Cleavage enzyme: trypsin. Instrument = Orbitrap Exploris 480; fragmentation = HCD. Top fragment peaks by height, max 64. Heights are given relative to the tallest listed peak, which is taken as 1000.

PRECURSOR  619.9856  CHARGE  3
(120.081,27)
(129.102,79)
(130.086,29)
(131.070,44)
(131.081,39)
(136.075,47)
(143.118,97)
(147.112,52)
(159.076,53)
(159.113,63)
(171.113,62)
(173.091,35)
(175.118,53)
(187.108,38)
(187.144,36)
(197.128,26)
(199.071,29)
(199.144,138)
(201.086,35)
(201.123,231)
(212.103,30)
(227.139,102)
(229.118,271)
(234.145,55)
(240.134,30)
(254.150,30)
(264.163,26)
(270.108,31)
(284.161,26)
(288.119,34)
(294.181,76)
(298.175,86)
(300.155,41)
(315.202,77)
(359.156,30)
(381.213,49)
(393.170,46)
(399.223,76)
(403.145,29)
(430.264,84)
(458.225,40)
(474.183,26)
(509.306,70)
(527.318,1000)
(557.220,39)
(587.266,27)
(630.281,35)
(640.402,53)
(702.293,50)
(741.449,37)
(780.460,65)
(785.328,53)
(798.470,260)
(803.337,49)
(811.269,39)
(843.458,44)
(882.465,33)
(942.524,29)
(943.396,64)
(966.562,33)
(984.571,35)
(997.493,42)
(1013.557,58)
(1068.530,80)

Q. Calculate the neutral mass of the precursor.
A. By the relation M = (m/z − 1.00728) × 3, M is 1856.935 Da.

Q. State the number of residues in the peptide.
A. 19 residues long.

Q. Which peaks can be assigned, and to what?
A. 147.112 y(1) | 234.145 y(2) | 430.264 y(4) | 527.318 y(5) | 264.163 y(5)++ | 640.402 y(6) | 741.449 y(7) | 798.470 y(8) | 984.571 y(10) | 229.118 b(2) | 300.155 b(3) | 458.225 b(5) | 587.266 b(6) | 702.293 b(7) | 803.337 b(8) | 129.102 y(1)-H2O | 130.086 y(1)-NH3 | 315.202 y(3)-H2O | 509.306 y(5)-H2O | 780.460 y(8)-H2O | 966.562 y(10)-H2O | 785.328 b(8)-H2O | 943.396 b(10)-H2O | 201.123 a(2) | 131.081 int(AS-CO) | 159.076 int(AS) | 159.113 int(SV-CO) | 173.091 int(TA) | 187.108 int(SV) | 197.128 int(PV) | 201.086 int(EA) | 270.108 int(EAS-H2O) | 284.161 int(PVS) | 288.119 int(EAS) | 294.181 int(PPV) | 359.156 int(EASA) | 381.213 int(PPVS) | 403.145 int(SAED)

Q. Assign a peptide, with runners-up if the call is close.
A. VEASAEDTASVGTIPPVSK (prob. 0.99)

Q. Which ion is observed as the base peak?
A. The ion observed at m/z 527.318 is y(5). It represents the last 5 residues (PPVSK), charge 1+.